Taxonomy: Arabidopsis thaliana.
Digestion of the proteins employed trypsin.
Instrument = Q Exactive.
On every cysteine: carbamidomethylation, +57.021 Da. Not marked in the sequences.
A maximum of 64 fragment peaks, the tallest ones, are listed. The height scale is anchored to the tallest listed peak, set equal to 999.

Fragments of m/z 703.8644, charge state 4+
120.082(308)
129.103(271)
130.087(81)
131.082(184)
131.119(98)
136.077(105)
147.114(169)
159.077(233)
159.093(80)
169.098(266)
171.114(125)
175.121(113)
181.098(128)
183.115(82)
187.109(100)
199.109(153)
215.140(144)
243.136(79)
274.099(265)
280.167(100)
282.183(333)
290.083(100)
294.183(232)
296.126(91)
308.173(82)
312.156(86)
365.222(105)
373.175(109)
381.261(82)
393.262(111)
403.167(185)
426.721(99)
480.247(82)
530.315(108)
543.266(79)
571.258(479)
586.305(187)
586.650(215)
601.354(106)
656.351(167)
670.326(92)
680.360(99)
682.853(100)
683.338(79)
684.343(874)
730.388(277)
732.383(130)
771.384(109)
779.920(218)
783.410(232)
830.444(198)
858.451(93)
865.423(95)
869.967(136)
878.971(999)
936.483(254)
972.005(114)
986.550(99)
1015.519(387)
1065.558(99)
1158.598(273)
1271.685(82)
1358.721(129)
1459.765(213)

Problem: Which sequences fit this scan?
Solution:
- LCEPALVSADPTVTSLGDKQEAHVFK, 98%

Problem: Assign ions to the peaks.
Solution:
- immonium F, 120.082
- y1-H2O, 129.103
- y1-NH3, 130.087
- internal SA-CO, 131.082
- y1, 147.114
- internal SA, 159.077
- internal PA, 169.098
- internal LG, 171.114
- internal PT-H2O, 181.098
- internal VS, 187.109
- internal PT, 199.109
- internal PAL, 282.183
- internal CE, 290.083
- y2, 294.183
- internal AHV, 308.173
- internal VSAD, 373.175
- b3, 403.167
- y4, 530.315
- a5, 543.266
- b5, 571.258
- y5, 601.354
- a6, 656.351
- b6, 684.343
- y6, 730.388
- y14(2+), 779.920
- b7, 783.410
- y15(2+), 830.444
- y7, 858.451
- y16-H2O(2+), 869.967
- y16(2+), 878.971
- y17(2+), 936.483
- y18(2+), 972.005
- y8, 986.550
- y19(2+), 1015.519
- y10, 1158.598
- y11, 1271.685
- y12, 1358.721
- y13, 1459.765

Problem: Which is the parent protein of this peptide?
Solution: Beta-galactosidase 12 (BGAL12, Q9SCV0), residues 342 to 367; the same sequence is also encoded elsewhere (other genes: 3).

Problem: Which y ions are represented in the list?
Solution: y1, y2, y4, y5, y6, y7, y8, y10, y11, y12, y13, y14, y15, y16, y17, y18 and y19.

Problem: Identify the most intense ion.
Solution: Ion y16(2+) is the peak at m/z 878.971: the last 16 residues (PTVTSLGDKQEAHVFK), charge 2+.

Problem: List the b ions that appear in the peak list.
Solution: b3, b5, b6 and b7.